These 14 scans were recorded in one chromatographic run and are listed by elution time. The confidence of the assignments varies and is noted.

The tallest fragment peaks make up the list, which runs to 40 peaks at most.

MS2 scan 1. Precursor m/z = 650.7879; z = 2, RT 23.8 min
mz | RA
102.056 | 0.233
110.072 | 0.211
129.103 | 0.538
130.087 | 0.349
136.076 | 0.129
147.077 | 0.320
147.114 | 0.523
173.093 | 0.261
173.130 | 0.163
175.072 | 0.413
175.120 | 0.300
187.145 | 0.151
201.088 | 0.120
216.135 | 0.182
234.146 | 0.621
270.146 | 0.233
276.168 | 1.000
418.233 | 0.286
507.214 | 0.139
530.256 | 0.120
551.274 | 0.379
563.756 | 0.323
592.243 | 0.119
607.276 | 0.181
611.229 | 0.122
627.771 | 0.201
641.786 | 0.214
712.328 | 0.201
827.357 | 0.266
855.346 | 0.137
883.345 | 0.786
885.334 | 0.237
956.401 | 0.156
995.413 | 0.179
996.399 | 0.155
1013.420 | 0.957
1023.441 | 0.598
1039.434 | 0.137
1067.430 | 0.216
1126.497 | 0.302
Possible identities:
#1 SSLGEDSANPSSK + a sodium ion in place of a proton (+21.982 Da) (site open): 90%
Interpreted peaks:
mz,ion
102.056,imm E
129.103,y1-H2O+
130.087,y1-NH3+
147.077,a2+
147.114,y1+
175.072,b2+
216.135,y2-H2O+
234.146,y2+
270.146,b3-H2O+
418.233,y4+
507.214,y10++
563.756,y11++
607.276,y12++
611.229,b6+
641.786,parent-H2O++
827.357,y8+
855.346,a9+
883.345,b9+
956.401,y9+
995.413,y10-H2O+
996.399,y10-NH3+
1013.420,y10+
1039.434,a11+
1067.430,b11+
1126.497,y11+

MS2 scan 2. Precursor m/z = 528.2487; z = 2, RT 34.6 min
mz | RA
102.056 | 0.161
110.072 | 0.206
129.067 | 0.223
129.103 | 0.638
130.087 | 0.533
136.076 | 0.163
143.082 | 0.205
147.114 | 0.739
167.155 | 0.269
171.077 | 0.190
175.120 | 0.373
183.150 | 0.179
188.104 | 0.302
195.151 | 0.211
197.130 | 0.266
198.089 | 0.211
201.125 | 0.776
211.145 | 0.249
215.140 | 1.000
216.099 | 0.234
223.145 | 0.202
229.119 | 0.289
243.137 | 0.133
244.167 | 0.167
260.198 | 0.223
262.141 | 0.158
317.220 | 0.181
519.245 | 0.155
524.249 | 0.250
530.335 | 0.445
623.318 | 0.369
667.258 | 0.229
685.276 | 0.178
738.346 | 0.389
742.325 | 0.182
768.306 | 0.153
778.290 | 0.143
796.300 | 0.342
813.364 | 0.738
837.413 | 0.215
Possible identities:
#1 EIASEDEIK with a sodium ion in place of a proton (+21.982 Da); the site is not settled: 90%
Interpreted peaks:
mz,ion
102.056,a1+
129.103,y1-H2O+
130.087,y1-NH3+
147.114,y1+
215.140,a2+
243.137,b2+
260.198,y2+
519.245,parent-H2O++
742.325,y6+
768.306,a7+
778.290,b7-H2O+
796.300,b7+
813.364,y7+

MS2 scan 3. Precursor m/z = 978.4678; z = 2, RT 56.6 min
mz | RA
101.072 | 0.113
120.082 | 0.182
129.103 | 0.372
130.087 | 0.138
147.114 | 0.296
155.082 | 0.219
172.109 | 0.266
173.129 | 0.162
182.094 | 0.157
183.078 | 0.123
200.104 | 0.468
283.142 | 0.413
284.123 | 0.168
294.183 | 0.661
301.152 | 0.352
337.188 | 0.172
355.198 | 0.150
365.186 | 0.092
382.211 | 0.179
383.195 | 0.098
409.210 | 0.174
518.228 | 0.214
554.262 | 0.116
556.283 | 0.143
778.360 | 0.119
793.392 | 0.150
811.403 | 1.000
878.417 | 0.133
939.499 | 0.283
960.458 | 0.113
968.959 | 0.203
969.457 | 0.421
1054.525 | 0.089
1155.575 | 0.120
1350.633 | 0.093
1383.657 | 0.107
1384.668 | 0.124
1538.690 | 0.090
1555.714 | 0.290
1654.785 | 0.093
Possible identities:
#1 QATVGDNNTDKPGTFDFK with an M+1 precursor: 99%
Interpreted peaks:
mz,ion
101.072,a1+
120.082,imm F
129.103,y1-H2O+
130.087,y1-NH3+
147.114,y1+
155.082,int PG
172.109,a2+
182.094,b2-H2O+
183.078,b2-NH3+
200.104,b2+
283.142,b3-H2O+
284.123,b3-NH3+
294.183,y2+
301.152,b3+
382.211,b4-H2O+
383.195,b4-NH3+
409.210,y3+
518.228,int PGTFD
554.262,b6-H2O+
556.283,y4+
778.360,y14++
793.392,y7-H2O+
811.403,y7+
878.417,y16++
939.499,y8+
968.959,parent-H2O++
969.457,parent-NH3++
1054.525,y9+
1155.575,y10+
1383.657,y12+
1384.668,y12+ isotope
1538.690,y14-NH3+
1555.714,y14+
1654.785,y15+

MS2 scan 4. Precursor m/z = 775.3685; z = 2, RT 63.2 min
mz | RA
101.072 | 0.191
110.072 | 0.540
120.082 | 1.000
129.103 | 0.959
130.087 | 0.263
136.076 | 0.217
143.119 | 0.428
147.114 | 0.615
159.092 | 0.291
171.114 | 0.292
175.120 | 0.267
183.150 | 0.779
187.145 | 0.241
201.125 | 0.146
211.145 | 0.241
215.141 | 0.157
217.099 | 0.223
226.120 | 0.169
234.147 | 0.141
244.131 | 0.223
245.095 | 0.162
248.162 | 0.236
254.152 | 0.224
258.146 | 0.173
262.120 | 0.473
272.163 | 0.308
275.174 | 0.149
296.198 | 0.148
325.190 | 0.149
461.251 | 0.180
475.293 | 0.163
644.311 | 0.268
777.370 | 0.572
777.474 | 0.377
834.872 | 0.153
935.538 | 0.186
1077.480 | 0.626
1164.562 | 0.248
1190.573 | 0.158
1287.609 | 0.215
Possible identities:
#1 FNPINDEDETNIK with an M+1 precursor: 90%
Interpreted peaks:
mz,ion
120.082,imm F
129.103,y1-H2O+
130.087,y1-NH3+
147.114,y1+
245.095,b2-NH3+
262.120,b2+
325.190,int NPI
475.293,y4+
644.311,y11++
1077.480,y9+
1190.573,y10+
1287.609,y11+

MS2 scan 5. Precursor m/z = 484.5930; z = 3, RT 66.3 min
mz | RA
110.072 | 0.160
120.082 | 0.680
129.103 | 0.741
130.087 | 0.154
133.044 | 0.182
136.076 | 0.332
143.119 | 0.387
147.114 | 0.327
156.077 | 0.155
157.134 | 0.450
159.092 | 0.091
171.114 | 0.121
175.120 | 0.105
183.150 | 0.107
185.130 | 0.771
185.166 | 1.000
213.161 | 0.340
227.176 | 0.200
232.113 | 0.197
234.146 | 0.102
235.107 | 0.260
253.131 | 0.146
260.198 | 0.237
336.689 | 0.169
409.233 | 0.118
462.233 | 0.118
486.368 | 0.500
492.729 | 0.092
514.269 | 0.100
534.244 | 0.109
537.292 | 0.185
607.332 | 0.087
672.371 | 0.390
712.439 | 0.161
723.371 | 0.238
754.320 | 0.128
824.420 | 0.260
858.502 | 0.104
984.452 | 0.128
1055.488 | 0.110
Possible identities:
#1 LVLAAC[+57.0215]TWQRPH: 99%
Interpreted peaks:
mz,ion
110.072,imm H
133.044,imm C(cam)
156.077,y1+
159.092,imm W
185.166,a2+
213.161,b2+
253.131,y2+
409.233,y3+
492.729,y7++
537.292,y4+
723.371,y5+
824.420,y6+
984.452,y7+
1055.488,y8+

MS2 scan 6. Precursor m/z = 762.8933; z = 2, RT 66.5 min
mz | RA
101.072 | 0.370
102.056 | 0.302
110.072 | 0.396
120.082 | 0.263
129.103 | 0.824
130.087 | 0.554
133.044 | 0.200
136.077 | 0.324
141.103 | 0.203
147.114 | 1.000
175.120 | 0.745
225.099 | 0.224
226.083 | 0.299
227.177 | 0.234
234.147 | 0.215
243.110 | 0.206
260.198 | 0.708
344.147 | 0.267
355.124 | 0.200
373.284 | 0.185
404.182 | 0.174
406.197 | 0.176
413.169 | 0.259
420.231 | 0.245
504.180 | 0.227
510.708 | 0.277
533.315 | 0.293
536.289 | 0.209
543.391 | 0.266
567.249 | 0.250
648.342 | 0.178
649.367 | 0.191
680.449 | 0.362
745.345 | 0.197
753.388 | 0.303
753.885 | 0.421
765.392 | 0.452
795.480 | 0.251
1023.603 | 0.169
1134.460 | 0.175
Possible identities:
#1 QNEEDIDHGLLLK with an M+1 precursor: 99%
Interpreted peaks:
mz,ion
101.072,a1+
102.056,imm E
110.072,imm H
129.103,y1-H2O+
130.087,y1-NH3+
147.114,y1+
225.099,b2-H2O+
226.083,b2-NH3+
227.177,int LL
243.110,b2+
260.198,y2+
344.147,int DID
355.124,b3-NH3+
373.284,y3+
510.708,b9-H2O++
543.391,y5+
567.249,b10-H2O++
680.449,y6+
753.388,parent-H2O++
753.885,parent-NH3++
795.480,y7+

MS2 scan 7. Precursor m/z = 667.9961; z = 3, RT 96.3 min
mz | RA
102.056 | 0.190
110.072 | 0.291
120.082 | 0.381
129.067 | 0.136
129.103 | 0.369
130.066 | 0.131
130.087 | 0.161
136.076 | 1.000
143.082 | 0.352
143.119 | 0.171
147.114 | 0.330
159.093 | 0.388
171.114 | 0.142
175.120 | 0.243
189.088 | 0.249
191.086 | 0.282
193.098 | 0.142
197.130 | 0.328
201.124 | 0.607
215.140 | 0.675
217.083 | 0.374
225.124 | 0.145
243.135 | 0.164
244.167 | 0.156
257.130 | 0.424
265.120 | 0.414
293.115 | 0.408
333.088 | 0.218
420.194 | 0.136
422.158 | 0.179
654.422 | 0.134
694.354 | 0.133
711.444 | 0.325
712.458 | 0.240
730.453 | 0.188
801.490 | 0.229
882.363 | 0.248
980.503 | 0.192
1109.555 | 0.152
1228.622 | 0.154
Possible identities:
#1 EIGC[+57.0215]DVVTFGQYMRPTK with an M+1 precursor: 75%
Interpreted peaks:
mz,ion
102.056,a1+
120.082,imm F
129.103,y1-H2O+
130.087,y1-NH3+
136.076,imm Y
147.114,y1+
215.140,a2+
225.124,b2-H2O+
243.135,b2+
333.088,int GC[+57.0215]D
980.503,y8+
1109.555,y9-H2O+
1228.622,y10+

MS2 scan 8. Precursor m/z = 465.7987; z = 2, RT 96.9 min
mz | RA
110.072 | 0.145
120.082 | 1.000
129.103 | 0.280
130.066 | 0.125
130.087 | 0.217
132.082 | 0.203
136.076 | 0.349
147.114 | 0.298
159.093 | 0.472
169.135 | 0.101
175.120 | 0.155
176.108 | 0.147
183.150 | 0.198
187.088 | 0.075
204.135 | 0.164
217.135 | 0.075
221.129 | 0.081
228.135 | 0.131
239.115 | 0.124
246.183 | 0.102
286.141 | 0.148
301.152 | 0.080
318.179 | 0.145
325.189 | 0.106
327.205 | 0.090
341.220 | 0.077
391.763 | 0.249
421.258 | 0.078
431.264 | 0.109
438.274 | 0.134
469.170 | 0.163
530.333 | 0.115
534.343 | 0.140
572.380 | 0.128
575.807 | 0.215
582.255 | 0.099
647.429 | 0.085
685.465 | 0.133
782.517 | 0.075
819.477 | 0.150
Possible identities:
#1 FPINLVVK with an M+1 precursor: 99%
Interpreted peaks:
mz,ion
120.082,imm F
129.103,y1-H2O+
130.087,y1-NH3+
147.114,y1+
217.135,a2+
246.183,y2+
325.189,int PIN
327.205,int NLV
341.220,int INL
391.763,y7++
438.274,int PINL
572.380,y5+
685.465,y6+
782.517,y7+

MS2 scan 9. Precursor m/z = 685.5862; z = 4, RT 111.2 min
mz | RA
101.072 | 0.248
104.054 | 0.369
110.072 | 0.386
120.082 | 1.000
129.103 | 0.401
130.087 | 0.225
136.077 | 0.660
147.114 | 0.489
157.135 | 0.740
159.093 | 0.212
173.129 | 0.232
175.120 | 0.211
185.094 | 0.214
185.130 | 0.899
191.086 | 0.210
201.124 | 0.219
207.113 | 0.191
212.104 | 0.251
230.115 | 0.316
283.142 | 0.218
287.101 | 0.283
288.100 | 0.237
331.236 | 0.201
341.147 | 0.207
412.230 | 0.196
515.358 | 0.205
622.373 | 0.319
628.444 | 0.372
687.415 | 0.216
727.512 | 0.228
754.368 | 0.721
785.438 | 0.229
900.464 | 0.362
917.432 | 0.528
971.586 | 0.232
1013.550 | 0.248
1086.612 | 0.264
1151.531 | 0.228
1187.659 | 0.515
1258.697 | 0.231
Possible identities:
#1 GDNVDQNDPNALETQLIDYPLHQK with an M+2 precursor: 80%
Interpreted peaks:
mz,ion
101.072,imm Q
110.072,imm H
129.103,y1-H2O+
130.087,y1-NH3+
136.077,imm Y
147.114,y1+
283.142,int PNA
287.101,b3+
412.230,y3+
622.373,y5+
785.438,y6+
900.464,y7+
1013.550,y8+

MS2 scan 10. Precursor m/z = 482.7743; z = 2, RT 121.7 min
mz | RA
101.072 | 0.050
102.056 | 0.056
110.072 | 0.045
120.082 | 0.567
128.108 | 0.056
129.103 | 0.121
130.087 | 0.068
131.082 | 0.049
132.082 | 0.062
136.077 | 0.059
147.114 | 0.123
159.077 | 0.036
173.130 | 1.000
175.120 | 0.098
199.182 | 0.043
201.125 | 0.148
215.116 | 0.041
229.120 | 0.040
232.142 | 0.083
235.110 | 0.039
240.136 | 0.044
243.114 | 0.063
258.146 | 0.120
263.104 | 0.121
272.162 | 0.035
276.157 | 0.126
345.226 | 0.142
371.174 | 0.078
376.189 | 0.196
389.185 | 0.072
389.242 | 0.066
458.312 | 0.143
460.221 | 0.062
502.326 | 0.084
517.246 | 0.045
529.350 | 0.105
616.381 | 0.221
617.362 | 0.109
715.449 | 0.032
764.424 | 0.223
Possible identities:
#1 SLFDLIEK: 99%
Interpreted peaks:
mz,ion
102.056,imm E
120.082,imm F
129.103,y1-H2O+
130.087,y1-NH3+
147.114,y1+
173.130,a2+
201.125,b2+
229.120,int DL
235.110,int FD-CO
258.146,y2-H2O+
263.104,int FD
276.157,y2+
376.189,int LFD
389.242,y3+
502.326,y4+
764.424,y6+

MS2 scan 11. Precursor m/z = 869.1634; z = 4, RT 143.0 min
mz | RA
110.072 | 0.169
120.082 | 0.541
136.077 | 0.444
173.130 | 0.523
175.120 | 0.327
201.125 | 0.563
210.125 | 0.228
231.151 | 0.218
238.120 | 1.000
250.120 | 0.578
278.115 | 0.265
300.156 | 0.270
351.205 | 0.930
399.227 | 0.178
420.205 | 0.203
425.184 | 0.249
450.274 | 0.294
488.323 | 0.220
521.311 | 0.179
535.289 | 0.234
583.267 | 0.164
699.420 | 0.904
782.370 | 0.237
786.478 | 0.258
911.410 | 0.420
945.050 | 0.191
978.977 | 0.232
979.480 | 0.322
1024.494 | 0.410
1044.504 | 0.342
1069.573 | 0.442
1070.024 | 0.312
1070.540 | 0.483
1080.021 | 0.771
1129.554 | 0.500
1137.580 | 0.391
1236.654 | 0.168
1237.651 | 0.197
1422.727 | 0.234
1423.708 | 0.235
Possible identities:
#1 NYFAEVEQAAFSPAHTVPYMEPSADPVLQSR + a sodium ion in place of a proton (+21.982 Da) (site open): 40%
Interpreted peaks:
mz,ion
110.072,imm H
120.082,imm F
136.077,imm Y
175.120,y1+
250.120,a2+
278.115,b2+
425.184,b3+
535.289,y10++
699.420,y6+
1069.573,y10+

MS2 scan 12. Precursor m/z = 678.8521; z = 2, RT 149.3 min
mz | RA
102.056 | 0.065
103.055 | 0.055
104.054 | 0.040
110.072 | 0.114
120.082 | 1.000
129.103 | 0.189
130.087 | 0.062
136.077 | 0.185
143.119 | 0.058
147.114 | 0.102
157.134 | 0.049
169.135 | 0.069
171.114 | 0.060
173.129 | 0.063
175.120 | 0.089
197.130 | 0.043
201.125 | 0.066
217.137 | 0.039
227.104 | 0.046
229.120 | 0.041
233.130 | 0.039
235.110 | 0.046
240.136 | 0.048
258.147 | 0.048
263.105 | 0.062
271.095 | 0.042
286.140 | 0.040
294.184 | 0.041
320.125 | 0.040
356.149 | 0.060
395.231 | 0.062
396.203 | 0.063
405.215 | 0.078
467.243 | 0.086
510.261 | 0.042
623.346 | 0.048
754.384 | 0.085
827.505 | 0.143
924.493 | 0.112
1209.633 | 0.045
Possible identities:
#1 FN[+0.9840]GLGIMLDTFK: 99%
Interpreted peaks:
mz,ion
104.054,imm M
120.082,imm F
129.103,y1-H2O+
130.087,y1-NH3+
143.119,int GL-CO
147.114,y1+
171.114,int GL
201.125,int LD-CO
229.120,int LD
235.110,a2+
263.105,b2+
286.140,int N[+0.9840]GL
294.184,y2+
320.125,b3+
395.231,y3+
510.261,y4+
623.346,y5+
754.384,y6+
924.493,y8+
1209.633,y11+

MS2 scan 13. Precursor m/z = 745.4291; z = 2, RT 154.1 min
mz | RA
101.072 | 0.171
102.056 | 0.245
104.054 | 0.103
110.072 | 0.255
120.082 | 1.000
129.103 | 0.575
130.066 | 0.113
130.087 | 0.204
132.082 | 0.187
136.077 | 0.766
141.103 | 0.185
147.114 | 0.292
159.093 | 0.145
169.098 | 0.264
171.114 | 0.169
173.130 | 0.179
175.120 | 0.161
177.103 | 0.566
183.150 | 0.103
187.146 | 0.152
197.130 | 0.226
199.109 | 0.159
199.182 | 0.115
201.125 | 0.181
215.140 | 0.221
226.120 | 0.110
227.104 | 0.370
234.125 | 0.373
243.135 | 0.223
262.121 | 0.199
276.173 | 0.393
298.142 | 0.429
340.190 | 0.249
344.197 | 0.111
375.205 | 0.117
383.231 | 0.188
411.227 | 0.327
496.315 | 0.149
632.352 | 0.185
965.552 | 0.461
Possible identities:
#1 APELIPVFTFNLK with an M+1 precursor: 75%
Interpreted peaks:
mz,ion
102.056,imm E
120.082,imm F
129.103,y1-H2O+
130.087,y1-NH3+
141.103,a2+
147.114,y1+
169.098,b2+
298.142,b3+
340.190,int PEL
344.197,int PVF
375.205,int FNL
383.231,a4+
411.227,b4+
965.552,y8+

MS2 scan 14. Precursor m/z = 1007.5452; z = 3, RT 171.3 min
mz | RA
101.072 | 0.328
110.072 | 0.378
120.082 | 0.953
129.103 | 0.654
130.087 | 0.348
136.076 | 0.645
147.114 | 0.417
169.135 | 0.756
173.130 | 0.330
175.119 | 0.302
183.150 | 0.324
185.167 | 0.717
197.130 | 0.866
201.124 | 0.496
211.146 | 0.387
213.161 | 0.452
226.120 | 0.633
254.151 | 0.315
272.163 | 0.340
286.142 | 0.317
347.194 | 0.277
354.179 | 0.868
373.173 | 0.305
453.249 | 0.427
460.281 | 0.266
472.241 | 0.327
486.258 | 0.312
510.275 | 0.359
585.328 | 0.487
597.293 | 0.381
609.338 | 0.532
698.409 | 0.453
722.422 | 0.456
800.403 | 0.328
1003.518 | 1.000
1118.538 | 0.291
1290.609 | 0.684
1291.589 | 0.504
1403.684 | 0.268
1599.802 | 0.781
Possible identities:
#1 VILDSGIPQQVGVLPVIGDDPMDSLLAEK with an M+2 precursor: 80%
Interpreted peaks:
mz,ion
101.072,imm Q
129.103,y1-H2O+
130.087,y1-NH3+
147.114,y1+
185.167,a2+
213.161,b2+
286.142,int IGD
347.194,y3+
354.179,int PQQ
373.173,int LDSG
453.249,int PQQV
460.281,y4+
585.328,b6+
597.293,int PVIGDD
609.338,int PQQVGV
698.409,b7+
800.403,y15++
1003.518,y9+
1118.538,y10+
1403.684,y13+
1599.802,y15+

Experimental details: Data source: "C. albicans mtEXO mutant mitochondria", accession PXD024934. Organism: Candida albicans. Experimental condition: material: isolated mitochondria; extract: FASP trypsin digest. Proteins were digested with trypsin. MS instrument: LTQ Orbitrap Elite | fragmentation: HCD.